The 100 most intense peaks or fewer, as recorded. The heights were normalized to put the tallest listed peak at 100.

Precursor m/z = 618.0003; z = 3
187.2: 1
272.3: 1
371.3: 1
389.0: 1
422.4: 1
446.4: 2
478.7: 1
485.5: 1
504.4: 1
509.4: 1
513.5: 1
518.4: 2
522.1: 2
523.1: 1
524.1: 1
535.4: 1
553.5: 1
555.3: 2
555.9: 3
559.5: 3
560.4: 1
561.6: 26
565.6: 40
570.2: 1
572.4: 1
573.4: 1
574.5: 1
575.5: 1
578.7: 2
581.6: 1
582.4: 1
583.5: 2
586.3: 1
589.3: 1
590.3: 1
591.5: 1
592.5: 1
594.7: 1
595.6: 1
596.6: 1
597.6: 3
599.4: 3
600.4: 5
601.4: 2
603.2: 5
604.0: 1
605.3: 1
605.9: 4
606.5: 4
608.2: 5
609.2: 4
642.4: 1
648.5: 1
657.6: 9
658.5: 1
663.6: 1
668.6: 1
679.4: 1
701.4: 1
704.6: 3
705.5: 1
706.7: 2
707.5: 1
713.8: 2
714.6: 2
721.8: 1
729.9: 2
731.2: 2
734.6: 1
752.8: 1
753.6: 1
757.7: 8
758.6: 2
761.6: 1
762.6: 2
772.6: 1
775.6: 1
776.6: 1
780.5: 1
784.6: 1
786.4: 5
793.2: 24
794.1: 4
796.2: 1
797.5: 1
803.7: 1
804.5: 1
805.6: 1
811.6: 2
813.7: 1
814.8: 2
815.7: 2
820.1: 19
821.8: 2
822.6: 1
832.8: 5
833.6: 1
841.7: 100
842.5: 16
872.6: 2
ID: (+57.02)-IPATSDATFDKLLAFGK
Confidence in the match: high
Molecular formula: C85H134N20O26
Monoisotopic mass: 1850.9778 Da
Bond coverage: 4 of 16
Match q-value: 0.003
Neutral mass: 1850.979 Da
Residues whose order the peaks leave open: T4-D6, A7-K17
Fragment annotation: 841.7 y16^2, 561.6 y16^3 or y10-H2O^2, 793.2 y15^2, 757.7 y14^2, 605.9 y11^2

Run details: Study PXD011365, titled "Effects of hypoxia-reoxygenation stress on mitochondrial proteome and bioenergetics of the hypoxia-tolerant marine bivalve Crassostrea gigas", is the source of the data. Sample: Magallana gigas. Experimental condition: material: gill mitochondria; extract: phosphoprotein-enriched mitochondrial proteins. The protein sample was treated with trypsin for digestion. Fragmentation | CID. Fragment masses are of low resolution, good to about 0.5 m/z.